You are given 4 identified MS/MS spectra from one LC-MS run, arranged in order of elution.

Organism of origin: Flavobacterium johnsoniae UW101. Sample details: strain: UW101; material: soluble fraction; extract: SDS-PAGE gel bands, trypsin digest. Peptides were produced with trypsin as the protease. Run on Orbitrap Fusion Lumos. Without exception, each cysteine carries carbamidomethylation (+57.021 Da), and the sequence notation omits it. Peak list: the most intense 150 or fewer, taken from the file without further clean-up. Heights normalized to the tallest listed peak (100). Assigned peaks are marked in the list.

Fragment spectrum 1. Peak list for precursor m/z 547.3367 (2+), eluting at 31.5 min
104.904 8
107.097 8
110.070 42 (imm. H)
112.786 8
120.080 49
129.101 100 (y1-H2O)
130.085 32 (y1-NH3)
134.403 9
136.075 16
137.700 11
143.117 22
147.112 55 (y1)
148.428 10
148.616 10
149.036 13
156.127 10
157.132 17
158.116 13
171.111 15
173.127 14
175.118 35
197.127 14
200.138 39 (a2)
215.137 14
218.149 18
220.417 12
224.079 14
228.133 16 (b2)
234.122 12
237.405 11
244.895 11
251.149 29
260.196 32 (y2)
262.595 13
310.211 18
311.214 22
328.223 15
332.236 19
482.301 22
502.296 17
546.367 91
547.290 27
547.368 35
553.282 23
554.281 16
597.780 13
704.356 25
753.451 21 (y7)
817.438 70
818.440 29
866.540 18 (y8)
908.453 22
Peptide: NLLHLGSVLK
P(correct): 90%
Also possible: none
Chemical formula: C50H88N14O13; Precursor mass error: -6.1 ppm; Taxon: Flavobacterium johnsoniae; Observed mass: 1092.659 Da; Order not shown by the fragments: N1-L2, H4-V8

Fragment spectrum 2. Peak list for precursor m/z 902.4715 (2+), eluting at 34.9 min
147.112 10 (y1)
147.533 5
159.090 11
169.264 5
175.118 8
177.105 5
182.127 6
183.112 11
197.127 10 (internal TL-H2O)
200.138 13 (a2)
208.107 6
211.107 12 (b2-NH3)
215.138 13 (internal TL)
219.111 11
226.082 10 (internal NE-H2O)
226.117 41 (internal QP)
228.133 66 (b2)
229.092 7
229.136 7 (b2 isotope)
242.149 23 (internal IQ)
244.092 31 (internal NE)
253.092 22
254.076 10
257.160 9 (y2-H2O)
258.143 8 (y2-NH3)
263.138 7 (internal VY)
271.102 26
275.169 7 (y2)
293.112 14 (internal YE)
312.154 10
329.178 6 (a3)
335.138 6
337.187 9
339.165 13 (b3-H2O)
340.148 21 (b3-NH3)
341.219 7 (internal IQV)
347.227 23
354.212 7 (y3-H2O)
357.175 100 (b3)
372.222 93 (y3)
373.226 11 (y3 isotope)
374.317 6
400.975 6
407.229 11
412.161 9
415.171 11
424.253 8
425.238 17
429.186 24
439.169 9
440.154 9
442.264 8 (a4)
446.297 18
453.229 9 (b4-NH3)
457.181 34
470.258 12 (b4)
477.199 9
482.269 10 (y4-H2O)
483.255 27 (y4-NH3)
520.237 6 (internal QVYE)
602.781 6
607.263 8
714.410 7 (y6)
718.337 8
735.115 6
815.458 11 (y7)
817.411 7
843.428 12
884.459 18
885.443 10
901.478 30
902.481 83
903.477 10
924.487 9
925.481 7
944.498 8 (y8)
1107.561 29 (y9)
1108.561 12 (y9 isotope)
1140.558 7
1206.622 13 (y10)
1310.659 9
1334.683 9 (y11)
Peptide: LNEIQVYETTLQPQK
P(correct): 99%
Also possible: none
Chemical formula: C80H130N20O27; Precursor mass error: -7.2 ppm; Taxon: Flavobacterium johnsoniae; Observed mass: 1802.928 Da; Order not shown by the fragments: L1-N2, T10-Q12

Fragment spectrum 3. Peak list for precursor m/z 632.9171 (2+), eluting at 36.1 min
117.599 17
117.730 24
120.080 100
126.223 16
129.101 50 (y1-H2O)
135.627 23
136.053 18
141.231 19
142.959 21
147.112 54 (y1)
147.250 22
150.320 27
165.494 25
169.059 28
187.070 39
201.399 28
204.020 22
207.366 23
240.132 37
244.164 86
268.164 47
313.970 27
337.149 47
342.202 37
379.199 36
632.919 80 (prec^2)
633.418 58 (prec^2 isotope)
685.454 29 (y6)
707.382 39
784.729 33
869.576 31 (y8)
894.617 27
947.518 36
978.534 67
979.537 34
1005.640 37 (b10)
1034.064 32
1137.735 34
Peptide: KPGILALALQIK
P(correct): 90%
Also possible: none
Chemical formula: C60H109N15O14; Precursor mass error: -6.5 ppm; Taxon: Flavobacterium johnsoniae; Observed mass: 1263.820 Da; Order not shown by the fragments: K1-I4, L5-A6, L7-Q10

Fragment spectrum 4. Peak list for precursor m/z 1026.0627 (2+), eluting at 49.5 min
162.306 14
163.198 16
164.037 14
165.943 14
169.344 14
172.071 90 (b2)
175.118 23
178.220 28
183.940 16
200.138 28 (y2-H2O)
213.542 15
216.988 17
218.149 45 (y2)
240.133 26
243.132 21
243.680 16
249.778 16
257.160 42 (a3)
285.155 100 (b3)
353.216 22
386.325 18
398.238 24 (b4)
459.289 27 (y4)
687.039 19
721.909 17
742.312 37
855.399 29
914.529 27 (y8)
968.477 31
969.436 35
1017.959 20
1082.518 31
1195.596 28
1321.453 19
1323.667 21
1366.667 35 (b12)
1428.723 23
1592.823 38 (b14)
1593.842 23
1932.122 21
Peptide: GNIINLFDHLNDLLQIAK
P(correct): 90%
Also possible: none
Chemical formula: C93H151N25O27; Precursor mass error: -5.0 ppm; Taxon: Flavobacterium johnsoniae; Observed mass: 2050.111 Da; Order not shown by the fragments: G1-N2, N5-L10, N11-D12, Q15-I16, A17-K18